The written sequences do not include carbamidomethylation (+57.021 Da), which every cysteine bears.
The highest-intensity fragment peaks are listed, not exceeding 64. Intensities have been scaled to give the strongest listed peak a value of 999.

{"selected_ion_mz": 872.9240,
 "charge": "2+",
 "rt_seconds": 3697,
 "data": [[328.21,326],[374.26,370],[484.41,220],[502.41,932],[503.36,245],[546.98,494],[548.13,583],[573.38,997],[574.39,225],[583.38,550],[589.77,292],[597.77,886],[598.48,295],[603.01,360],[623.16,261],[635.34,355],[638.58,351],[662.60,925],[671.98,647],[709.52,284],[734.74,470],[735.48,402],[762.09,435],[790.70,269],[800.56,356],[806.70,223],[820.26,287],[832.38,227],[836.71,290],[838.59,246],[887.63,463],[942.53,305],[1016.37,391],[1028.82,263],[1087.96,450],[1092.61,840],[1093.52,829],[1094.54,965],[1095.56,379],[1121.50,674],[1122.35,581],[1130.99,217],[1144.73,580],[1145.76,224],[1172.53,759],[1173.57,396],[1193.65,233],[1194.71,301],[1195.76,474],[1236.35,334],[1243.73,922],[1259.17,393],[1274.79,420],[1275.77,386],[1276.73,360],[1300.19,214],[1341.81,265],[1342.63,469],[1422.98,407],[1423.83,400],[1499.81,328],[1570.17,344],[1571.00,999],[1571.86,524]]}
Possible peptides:
1. [Formyl]-DALSSVQESQVAQQAR, 0.85
2. something else, 0.15
Modifications: formylation on the N-terminus; Calculated mass: 1743.8388 Da; Bonds covered: 10 of 15; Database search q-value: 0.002; Protein: Apolipoprotein C-III (APOC3, P02656); Protein positions: 45-60; Taxon: Homo sapiens; Order not shown by the fragments: D1-L3, Q7-E8, Q10-V11
Matched peaks: b(3) (328.21), y(3) (374.26), y(4)-H2O or b(5)-H2O (484.41), y(4) (502.41), y(4) 13C (503.36), y(5) (573.38), y(5) 13C (574.39), b(6)-H2O (583.38), y(13)++ (709.52), y(7) (800.56), y(8) (887.63), y(10) (1144.73), y(10) 13C (1145.76), b(11) (1172.53), b(11) 13C (1173.57), y(11) (1243.73), b(14) (1499.81), b(15) (1571.00), b(15) 13C (1571.86)

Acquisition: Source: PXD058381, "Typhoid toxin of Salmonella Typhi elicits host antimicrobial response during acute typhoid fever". Sample from Homo sapiens. Cleavage enzyme: trypsin. Data were collected with CID fragmentation on LTQ Orbitrap Elite. MS2 resolution: low (0.5 m/z tolerance).